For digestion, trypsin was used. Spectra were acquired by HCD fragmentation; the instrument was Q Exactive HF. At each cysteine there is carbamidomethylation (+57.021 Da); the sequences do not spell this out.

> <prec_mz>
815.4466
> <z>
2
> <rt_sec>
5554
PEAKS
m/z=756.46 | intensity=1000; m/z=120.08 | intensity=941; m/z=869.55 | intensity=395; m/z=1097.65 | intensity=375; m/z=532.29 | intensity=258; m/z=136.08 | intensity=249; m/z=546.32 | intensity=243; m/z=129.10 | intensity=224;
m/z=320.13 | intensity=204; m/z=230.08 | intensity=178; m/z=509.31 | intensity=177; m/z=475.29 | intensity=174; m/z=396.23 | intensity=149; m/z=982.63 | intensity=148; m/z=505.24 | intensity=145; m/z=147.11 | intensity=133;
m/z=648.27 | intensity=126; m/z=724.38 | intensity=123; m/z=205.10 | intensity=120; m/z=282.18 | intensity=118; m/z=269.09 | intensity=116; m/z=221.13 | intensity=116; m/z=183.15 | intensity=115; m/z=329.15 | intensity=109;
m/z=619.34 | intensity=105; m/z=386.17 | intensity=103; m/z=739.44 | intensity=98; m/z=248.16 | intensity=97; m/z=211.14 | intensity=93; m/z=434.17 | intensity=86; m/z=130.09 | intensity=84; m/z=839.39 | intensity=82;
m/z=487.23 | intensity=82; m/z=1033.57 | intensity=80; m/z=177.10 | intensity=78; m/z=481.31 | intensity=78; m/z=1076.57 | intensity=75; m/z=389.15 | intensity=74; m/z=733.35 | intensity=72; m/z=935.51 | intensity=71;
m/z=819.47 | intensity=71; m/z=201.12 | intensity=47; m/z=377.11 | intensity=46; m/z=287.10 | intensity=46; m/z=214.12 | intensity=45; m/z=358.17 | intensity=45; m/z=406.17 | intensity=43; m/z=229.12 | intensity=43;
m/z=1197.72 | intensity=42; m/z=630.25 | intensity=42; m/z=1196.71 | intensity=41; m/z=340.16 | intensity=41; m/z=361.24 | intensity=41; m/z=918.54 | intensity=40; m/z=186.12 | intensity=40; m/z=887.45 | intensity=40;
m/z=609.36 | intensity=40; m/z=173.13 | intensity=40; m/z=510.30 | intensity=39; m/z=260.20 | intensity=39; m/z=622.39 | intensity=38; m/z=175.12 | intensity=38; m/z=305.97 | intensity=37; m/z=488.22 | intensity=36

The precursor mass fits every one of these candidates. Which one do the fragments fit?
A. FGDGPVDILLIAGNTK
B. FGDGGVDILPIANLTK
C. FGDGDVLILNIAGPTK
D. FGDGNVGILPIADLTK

B, peptide FGDGGVDILPIANLTK. In terms of matched b and y ions, the counts are 4 for A, 14 for B, 4 for C and 5 for D.

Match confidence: 99%
Ion assignments: 120.08 [immonium F], 129.10 [y1-H2O], 130.09 [y1-NH3], 147.11 [y1], 177.10 [a2], 183.15 [LP-CO internal], 201.12 [DI-CO internal], 205.10 [b2], 211.14 [LP internal], 214.12 [GGV internal], 229.12 [DI internal], 230.08 [GDG internal], 248.16 [y2], 282.18 [PIA internal], 287.10 [GDGG internal], 320.13 [b3], 329.15 [DGGV internal], 361.24 [y3], 396.23 [PIAN internal], 406.17 [a5], 434.17 [b5], 475.29 [y4], 509.31 [PIANL internal], 546.32 [y5], 630.25 [b7-H2O], 648.27 [b7], 739.44 [y7-NH3], 756.46 [y7], 869.55 [y8], 982.63 [y9], 1097.65 [y10], 1196.71 [y11]